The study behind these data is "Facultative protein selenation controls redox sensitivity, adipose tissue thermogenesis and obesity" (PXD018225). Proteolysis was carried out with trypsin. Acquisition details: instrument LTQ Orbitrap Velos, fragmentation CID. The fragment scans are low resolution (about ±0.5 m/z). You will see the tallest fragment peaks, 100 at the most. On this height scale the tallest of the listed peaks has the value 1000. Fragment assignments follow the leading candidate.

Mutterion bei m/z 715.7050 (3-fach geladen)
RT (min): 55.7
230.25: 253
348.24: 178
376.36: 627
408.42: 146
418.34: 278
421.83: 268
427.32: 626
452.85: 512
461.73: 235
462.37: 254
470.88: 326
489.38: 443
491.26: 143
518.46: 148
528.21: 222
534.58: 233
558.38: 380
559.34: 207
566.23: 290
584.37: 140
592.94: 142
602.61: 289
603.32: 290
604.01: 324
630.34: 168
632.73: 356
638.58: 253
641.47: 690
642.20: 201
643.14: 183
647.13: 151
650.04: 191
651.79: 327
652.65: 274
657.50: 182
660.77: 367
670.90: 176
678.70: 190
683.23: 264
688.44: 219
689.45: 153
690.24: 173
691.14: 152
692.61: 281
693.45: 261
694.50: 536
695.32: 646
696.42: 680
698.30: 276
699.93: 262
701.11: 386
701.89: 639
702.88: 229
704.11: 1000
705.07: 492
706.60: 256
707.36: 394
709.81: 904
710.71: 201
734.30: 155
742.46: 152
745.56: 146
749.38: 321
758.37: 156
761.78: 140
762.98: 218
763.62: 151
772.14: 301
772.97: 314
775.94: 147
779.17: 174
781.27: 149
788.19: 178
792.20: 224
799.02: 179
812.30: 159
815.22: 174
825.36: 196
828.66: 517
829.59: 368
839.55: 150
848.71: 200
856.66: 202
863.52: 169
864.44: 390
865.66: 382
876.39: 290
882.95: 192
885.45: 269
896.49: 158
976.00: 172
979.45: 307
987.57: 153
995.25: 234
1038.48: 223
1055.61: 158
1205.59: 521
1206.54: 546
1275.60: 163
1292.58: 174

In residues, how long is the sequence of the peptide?
It has 18 residues.

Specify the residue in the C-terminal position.
Arginine, i.e. R.

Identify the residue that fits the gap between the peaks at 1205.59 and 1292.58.
The peaks are 86.99 apart, matching serine (S) with residue mass 87.03.

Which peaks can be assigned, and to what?
348.24: b4^2; 427.32: b6^2; 470.88: b7^2; 558.38: b3; 603.32: y11^2; 630.34: y6; 641.47: b10^2; 647.13: y12^2; 695.32: b4; 709.81: parent-H2O^3; 734.30: b5-H2O; 758.37: b12^2; 815.22: b13^2; 864.44: y8; 979.45: y9; 1205.59: y11; 1292.58: y12

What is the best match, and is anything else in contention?
[+229.1629]-WAAHGTSPEDFSLTLGAR
Estimated probability: 99%
Also possible: none in contention

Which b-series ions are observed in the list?
b3, b4, b6, b7, b10, b12 and b13.

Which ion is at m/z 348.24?
m/z 348.24 is due to b4^2, that is, the first 4 residues (WAAH), charge 2+.

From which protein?
Pleckstrin homology-like domain family B member 1 (Phldb1, Q6PDH0), residues 497 to 514.